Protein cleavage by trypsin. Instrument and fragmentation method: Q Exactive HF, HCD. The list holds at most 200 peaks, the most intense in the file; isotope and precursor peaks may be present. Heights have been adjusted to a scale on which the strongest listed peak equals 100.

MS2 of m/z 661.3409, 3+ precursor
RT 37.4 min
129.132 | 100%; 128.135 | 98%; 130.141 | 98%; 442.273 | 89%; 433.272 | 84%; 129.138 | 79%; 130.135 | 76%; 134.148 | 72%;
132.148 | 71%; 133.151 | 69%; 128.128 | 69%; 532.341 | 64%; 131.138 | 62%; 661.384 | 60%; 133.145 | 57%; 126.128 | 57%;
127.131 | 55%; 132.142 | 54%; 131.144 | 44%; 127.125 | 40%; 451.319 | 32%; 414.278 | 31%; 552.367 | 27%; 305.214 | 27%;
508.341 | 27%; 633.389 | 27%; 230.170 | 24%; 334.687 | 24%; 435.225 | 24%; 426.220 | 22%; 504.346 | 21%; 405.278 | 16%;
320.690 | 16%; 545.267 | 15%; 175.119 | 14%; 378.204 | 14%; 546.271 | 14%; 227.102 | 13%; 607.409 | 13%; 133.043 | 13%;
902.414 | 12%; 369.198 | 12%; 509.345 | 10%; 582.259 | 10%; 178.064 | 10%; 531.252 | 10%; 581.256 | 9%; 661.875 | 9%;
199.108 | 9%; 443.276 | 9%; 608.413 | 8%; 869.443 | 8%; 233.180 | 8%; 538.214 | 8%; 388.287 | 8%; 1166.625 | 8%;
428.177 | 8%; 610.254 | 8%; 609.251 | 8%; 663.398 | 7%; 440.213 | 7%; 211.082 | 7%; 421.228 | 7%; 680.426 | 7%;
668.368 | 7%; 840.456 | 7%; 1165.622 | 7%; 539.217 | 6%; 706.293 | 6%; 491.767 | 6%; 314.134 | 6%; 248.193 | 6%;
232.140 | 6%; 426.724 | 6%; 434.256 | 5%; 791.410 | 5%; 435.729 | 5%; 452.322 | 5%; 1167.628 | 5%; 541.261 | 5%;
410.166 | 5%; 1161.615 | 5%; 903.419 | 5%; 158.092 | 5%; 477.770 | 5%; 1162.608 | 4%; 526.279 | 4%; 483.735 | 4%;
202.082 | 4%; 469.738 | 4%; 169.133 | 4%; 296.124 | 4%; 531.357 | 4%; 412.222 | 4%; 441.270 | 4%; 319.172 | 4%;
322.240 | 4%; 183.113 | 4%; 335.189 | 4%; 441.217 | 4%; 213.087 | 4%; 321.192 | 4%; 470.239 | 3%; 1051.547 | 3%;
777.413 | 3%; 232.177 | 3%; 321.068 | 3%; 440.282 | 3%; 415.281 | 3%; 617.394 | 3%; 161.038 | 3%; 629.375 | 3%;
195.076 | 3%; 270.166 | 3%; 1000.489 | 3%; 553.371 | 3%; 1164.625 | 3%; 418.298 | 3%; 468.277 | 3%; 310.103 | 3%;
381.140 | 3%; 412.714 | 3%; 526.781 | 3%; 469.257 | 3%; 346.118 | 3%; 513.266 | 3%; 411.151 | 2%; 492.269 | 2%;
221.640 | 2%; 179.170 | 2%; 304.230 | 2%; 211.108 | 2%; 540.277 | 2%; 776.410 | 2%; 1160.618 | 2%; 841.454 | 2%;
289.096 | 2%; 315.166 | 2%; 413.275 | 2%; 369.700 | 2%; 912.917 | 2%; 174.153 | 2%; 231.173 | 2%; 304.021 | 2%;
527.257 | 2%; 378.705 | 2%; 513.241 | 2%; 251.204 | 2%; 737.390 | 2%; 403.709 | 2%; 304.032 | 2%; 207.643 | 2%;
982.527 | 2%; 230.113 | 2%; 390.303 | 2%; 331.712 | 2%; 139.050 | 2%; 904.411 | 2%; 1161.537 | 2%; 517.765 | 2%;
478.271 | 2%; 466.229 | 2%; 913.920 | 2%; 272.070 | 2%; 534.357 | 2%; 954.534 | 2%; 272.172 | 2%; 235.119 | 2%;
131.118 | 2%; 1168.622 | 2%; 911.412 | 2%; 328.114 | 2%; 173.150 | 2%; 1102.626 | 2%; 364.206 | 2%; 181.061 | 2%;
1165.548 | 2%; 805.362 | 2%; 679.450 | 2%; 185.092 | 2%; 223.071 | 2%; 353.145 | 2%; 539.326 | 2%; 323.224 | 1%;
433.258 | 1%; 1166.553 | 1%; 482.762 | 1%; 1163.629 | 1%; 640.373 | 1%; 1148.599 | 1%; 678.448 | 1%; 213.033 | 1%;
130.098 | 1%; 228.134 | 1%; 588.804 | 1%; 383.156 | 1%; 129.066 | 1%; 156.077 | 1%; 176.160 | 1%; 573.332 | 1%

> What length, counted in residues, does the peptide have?
11 residues.

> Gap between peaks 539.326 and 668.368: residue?
For a gap of 129.042, the match is glutamate (E), with residue mass 129.043.

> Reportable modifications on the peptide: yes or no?
Yes. Reportable: a TMTpro tag on the N-terminus, carbamidomethylation on C7, carbamidomethylation on C8 and a TMTpro tag on K11.

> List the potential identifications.
(tmtpro)-HPESNLC(cam)C(cam)QTK(tmtpro), firm

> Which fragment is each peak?
451.319 [y1], 552.367 [y2], 680.426 [y3], 840.456 [y4], 1000.489 [y5], 442.273 [b1], 221.640 [b1^2], 539.326 [b2], 270.166 [b2^2], 668.368 [b3], 334.687 [b3^2], 378.204 [b4^2], 869.443 [b5], 435.225 [b5^2], 982.527 [b6], 491.767 [b6^2], 534.357 [y2-18], 663.398 [y3-17], 331.712 [y3-18^2], 412.222 [y4-17^2], 737.390 [b4-18], 369.198 [b4-18^2], 426.220 [b5-18^2], 482.762 [b6-18^2], 414.278 [a1], 640.373 [a3], 841.454 [a5], 954.534 [a6], 296.124 [int. PES-18], 314.134 [int. PES], 315.166 [int. SNL], 428.177 [int. PESN], 541.261 [int. PESNL], 133.043 [immonium C(cam)], 305.214 [intact tag], 126.128 [reporter], 127.125 [reporter], 127.131 [reporter], 128.128 [reporter], 128.135 [reporter], 129.132 [reporter], 129.138 [reporter], 130.135 [reporter], 130.141 [reporter], 131.138 [reporter], 131.144 [reporter], 132.142 [reporter], 132.148 [reporter], 133.145 [reporter], 133.151 [reporter], 134.148 [reporter], 335.189 [b3^2+i], 369.700 [b4-18^2+i], 378.705 [b4^2+i], 415.281 [a1+i], 426.724 [b5-18^2+i], 435.729 [b5^2+i], 443.276 [b1+i], 452.322 [y1+i], 492.269 [b6^2+i], 553.371 [y2+i]

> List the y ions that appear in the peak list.
y1, y2, y3, y4 and y5.

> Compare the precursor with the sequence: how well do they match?
Against the calculated m/z of 661.3408, the error is +0.1 ppm.

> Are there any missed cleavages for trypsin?
No missed sites.